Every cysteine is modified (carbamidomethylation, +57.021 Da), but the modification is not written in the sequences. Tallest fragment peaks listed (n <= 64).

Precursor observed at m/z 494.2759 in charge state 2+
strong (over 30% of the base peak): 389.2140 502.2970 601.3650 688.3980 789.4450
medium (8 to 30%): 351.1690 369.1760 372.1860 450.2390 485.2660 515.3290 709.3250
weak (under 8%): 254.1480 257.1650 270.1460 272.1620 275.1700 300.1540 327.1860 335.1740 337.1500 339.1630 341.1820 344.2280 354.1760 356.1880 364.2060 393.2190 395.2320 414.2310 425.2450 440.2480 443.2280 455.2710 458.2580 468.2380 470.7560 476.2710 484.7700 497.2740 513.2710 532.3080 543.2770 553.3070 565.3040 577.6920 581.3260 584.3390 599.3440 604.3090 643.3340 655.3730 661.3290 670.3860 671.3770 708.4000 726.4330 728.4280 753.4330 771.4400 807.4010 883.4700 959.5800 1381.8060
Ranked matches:
#1 (+27.99)-GLTSVINQK	highly likely
Modified residues: formylation on the N-terminus
Mass error: -2.4 ppm
Matched intensity: 67%
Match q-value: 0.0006
Source protein: L-lactate dehydrogenase B chain (Ldhb, P16125)
Residues: 300-308
Labelled peaks: y6 = 688.40, y4 = 502.30, y5 = 601.37, y3 = 389.21, y7 = 789.45, y3-17 = 372.19, p-18^2 = 485.27, b4-18 = 369.18, y5-17 = 584.34, y7-18 = 771.44, b6-18 = 581.33, internal SVIN = 414.23, b3 = 300.15, y6-17 = 671.38, y2 = 275.17, y6-18 = 670.39, a3 = 272.16, b6 = 599.34

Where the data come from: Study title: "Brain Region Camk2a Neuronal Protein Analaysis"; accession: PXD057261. Sample from Mus musculus. Experimental condition: extract: BONCAT-labelled protein enrichment (DBCO beads). The proteins had been digested by trypsin. Analysis was carried out on timsTOF Pro.